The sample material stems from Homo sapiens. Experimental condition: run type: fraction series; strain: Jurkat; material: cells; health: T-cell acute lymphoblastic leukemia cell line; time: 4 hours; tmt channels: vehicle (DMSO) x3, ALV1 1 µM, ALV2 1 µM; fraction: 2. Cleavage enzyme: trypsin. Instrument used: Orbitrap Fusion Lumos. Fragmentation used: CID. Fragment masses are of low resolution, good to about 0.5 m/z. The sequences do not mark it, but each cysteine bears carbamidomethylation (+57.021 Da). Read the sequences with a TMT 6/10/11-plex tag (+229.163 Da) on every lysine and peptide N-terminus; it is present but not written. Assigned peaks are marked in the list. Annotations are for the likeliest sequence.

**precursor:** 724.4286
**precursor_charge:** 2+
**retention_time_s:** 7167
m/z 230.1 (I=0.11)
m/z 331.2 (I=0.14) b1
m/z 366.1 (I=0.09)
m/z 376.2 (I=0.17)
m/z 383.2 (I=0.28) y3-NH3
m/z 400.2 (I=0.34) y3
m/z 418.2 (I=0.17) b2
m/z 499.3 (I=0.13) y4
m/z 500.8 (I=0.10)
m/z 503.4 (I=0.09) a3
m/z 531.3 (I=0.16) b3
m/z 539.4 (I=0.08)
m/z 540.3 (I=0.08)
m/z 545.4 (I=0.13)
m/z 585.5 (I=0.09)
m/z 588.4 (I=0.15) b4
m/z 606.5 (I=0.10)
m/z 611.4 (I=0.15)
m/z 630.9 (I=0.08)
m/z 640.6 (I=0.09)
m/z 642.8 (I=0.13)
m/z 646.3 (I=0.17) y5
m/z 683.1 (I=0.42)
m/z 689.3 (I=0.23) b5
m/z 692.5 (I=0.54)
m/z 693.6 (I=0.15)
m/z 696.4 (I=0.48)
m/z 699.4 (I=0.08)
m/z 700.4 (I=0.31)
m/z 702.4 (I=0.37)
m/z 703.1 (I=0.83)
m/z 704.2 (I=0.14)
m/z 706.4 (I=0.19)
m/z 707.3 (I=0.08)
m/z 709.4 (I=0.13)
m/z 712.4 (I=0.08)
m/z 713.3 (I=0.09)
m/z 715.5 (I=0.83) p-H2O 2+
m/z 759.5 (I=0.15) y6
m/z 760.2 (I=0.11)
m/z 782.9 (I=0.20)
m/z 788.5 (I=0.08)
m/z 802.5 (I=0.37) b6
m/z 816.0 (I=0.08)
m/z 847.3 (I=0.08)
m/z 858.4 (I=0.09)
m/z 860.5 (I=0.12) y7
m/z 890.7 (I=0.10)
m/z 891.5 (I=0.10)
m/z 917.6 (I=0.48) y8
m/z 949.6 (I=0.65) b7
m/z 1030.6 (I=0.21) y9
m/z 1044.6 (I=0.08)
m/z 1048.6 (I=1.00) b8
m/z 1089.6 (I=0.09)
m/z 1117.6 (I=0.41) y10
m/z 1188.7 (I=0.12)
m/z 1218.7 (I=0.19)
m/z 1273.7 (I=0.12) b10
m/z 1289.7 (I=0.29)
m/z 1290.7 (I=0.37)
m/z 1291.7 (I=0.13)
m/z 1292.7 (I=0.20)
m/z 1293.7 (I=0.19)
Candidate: TSLGTLFVPQR
Estimated probability: 99%
PTMs: only the fixed ones; Molecular formula: C63[13C]4H111N16[15N]O18; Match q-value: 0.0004; Protein: Transcription factor E2F8 (E2F8, A0AVK6); Position in protein: 847-857